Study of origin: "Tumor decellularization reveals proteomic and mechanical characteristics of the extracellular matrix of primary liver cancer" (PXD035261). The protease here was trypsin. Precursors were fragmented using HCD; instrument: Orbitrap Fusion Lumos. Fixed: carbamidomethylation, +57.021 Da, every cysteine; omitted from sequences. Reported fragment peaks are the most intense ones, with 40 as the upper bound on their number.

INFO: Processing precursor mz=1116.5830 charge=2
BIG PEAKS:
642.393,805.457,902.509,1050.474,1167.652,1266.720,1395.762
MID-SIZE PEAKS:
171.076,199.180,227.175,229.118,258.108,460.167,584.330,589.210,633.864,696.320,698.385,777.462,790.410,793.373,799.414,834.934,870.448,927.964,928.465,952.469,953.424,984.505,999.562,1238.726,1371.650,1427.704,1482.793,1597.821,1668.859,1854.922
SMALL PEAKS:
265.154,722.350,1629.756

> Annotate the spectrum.
265.154 is y2 +VF; 1427.704 is y14; 227.175 is b2 +LL; 642.393 is b6; 805.457 is b7 +Y; 902.509 is b8 +P; 999.562 is b9 +P; 1167.652 is b11 +PA; 584.330 is b11^2; 1266.720 is b12 +V; 633.864 is b12^2; 1395.762 is b13 +E; 698.385 is b13^2; 1482.793 is b14 +S; 1597.821 is b15 +D; 799.414 is b15^2; 1668.859 is b16 +A; 834.934 is b16^2; 870.448 is b17^2 +A; 1854.922 is b18 +D; 927.964 is b18^2; 984.505 is b19^2 +I; 790.410 is b15-18^2; 199.180 is a2; 777.462 is a7; 1238.726 is a12; 229.118 is internal-VE; 258.108 is internal-DAA; 928.465 is b18^2 isotope

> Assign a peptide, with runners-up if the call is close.
LLASTRYPPPAVESDAADIVF
Estimated confidence: firm, 99%
Competing matches: nothing close

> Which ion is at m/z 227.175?
The ion b2 gives the peak at m/z 227.175; it corresponds to the first 2 residues (LL), charge 1+.

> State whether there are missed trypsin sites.
1, namely after R6.

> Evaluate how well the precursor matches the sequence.
m/z calculated: 1116.5810. Resulting error: +1.8 ppm.

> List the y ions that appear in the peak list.
y2 and y14.